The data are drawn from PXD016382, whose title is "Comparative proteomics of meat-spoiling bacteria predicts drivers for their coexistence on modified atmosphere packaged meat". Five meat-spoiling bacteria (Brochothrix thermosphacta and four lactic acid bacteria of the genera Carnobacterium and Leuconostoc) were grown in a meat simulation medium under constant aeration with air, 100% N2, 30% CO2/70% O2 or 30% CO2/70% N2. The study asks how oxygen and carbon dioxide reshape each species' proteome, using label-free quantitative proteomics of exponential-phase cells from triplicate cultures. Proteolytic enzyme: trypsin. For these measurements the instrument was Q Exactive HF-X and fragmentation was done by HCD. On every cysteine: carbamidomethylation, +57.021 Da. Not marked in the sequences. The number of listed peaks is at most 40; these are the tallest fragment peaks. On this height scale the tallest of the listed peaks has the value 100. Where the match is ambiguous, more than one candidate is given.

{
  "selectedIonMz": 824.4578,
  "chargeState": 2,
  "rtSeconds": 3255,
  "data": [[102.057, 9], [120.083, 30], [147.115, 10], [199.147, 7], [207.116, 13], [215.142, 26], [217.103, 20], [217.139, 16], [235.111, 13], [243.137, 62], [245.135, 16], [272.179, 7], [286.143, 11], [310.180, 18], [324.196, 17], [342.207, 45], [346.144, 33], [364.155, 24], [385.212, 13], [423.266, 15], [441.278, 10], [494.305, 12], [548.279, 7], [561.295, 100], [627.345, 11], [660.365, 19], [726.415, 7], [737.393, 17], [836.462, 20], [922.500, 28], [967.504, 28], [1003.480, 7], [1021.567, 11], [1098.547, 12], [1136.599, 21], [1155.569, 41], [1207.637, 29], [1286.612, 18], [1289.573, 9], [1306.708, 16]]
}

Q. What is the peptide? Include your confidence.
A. ELVVADVVYVPSETK
Posterior probability: 0.99

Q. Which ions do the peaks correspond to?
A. 147.115: y1; 561.295: y5; 660.365: y6; 922.500: y8; 1021.567: y9; 1136.599: y10; 1207.637: y11; 1306.708: y12; 243.137: b2; 342.207: b3; 441.278: b4; 627.345: b6; 726.415: b7; 324.196: b3-H2O; 423.266: b4-H2O; 494.305: b5-H2O; 102.057: a1; 215.142: a2; 199.147: int. VV; 286.143: int. VAD; 385.212: int. VVAD
Probable second peptide in the scan: FSEMGMMVNEAIYK, 2+, precursor 825.39. Ions: 235.111: b2; 310.180: y2; 364.155: b3; 737.393: y6; 836.462: y7; 967.504: y8; 1098.547: y9; 1155.569: y10; 1286.612: y11